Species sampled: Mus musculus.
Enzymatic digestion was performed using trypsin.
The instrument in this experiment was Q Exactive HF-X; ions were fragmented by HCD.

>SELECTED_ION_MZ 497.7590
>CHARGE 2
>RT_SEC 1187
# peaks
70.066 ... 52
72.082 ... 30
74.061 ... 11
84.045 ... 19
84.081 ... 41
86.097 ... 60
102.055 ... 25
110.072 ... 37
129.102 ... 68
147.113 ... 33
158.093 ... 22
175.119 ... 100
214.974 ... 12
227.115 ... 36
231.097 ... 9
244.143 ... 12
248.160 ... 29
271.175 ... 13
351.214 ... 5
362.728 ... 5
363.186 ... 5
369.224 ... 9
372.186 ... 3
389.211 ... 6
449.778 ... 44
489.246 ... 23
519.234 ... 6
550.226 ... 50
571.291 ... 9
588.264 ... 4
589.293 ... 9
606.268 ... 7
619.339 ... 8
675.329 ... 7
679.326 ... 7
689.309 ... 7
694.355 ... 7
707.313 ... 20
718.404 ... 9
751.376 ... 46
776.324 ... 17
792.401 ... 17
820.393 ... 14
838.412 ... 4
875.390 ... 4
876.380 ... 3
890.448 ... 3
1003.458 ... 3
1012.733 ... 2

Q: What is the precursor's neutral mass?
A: Applying (m/z − 1.00728) × 2 yields 993.503 Da.

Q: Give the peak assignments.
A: 175.12 y_1, 694.36 y_6, 751.38 y_7, 244.14 b_2, 519.23 b_5, 606.27 b_6, 707.31 b_7, 820.39 b_8, 158.09 y_1-NH3, 271.18 y_2-NH3, 890.45 y_8-NH3, 227.12 b_2-NH3, 689.31 b_7-H2O, 792.40 a_8, 489.25 p-NH3 2+, 74.06 T immonium, 86.10 L/I immonium

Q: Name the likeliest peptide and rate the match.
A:
* SRGSMSTLR 0.99
Probable second peptide in the scan: RYDDPEVQKDTK (3+), giving 147.11 y_1, 248.16 y_2, 363.19 y_3, 550.23 b_4, 619.34 y_5, 718.40 y_6, 776.32 b_6, 875.39 b_7